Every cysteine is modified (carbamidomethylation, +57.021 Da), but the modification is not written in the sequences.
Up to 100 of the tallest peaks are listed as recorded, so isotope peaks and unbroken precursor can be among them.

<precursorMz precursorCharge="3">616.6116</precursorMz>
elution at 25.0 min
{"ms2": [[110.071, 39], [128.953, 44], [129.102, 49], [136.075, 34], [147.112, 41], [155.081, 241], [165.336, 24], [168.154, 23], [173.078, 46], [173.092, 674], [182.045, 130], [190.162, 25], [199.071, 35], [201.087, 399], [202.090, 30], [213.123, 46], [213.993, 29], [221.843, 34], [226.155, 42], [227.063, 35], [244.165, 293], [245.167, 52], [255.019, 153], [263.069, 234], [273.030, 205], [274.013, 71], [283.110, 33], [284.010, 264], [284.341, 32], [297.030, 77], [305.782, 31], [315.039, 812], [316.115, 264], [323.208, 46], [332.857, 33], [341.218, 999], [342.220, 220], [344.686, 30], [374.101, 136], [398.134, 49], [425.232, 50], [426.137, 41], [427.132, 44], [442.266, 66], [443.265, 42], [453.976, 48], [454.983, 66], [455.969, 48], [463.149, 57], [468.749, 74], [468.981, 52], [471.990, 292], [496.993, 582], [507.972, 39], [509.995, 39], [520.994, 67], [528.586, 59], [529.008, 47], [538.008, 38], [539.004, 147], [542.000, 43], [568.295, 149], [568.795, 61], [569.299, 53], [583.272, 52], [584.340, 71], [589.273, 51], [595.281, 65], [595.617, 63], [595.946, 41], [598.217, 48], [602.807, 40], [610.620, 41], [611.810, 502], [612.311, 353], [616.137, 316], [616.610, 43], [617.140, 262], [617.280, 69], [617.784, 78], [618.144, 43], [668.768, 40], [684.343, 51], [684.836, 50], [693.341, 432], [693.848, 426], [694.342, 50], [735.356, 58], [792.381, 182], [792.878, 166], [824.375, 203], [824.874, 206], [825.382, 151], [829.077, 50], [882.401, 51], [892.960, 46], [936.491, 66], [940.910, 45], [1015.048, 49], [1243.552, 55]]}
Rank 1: AEDM[Oxidation]YSAQSHQAATPPK (secure)
Mods: oxidation on M4
Molecular formula: C77H118N22O29S
Error: -1.4 ppm
Intensity explained: 56%
Species: Homo sapiens
Observed mass: 1846.813 Da
Stretches of unproven order: A1-E2, A7-Q8, H10-Q11
Annotated peaks:
Imm-H	110.071
y_1-H2O	129.102
Imm-Y	136.075
y_1	147.112
a_2	173.092
b_2	201.087
b_2 isotope	202.090
y_4-NH3++	213.123
y_2-H2O	226.155
y_2	244.165
y_2 isotope	245.167
internal DM[Oxidation]	263.069
b_3	316.115
y_3-H2O	323.208
y_3	341.218
y_3 isotope	342.220
y_8++	425.232
y_4	442.266
y_4 isotope	443.265
b_4	463.149
y_9++	468.749
y_11++	568.295
y_11++ isotope	568.795
y_11++ 2nd isotope	569.299
y_6	584.340
p-CH4SO+++	595.281
p-CH4SO+++ isotope	595.617
p-CH4SO+++ 2nd isotope	595.946
y_12-H2O++	602.807
y_12++	611.810
y_12++ isotope	612.311
p+++	616.610
y_13-H2O++	684.343
y_13-NH3++	684.836
y_13++	693.341
y_13++ isotope	693.848
y_15-CH4SO++	792.381
y_15-CH4SO++ isotope	792.878
y_15++	824.375
y_15++ isotope	824.874
y_15++ 2nd isotope	825.382
y_9	936.491

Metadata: Sample organism: Homo sapiens. Proteins were digested with trypsin. MS2 fragmentation method: HCD.